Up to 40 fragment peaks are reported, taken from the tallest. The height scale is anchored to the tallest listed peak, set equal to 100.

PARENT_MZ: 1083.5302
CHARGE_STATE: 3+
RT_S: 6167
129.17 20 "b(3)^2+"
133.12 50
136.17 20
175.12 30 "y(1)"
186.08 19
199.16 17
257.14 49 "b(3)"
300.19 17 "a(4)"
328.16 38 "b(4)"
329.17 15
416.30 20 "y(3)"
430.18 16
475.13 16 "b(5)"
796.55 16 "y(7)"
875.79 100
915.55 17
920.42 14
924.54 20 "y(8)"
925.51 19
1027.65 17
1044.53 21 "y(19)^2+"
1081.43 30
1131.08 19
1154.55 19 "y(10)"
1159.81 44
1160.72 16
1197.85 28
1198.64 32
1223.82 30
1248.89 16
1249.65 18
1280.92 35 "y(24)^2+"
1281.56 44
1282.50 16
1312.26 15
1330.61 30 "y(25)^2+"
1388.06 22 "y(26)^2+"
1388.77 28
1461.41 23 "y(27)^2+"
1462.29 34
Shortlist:
1) AANAFDVDGETAAM[Oxidation]LVSVAMNDDQPIAVLKR, low, 50%
2) AANAFDVDGETAAMLVSVAM[Oxidation]NDDQPIAVLKR, low, 40%
The doubt is over which residue is modified.

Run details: Enzymatic digestion was performed using trypsin. Spectra were recorded on Orbitrap Fusion using HCD fragmentation. The fragment scans are low resolution (about ±0.5 m/z).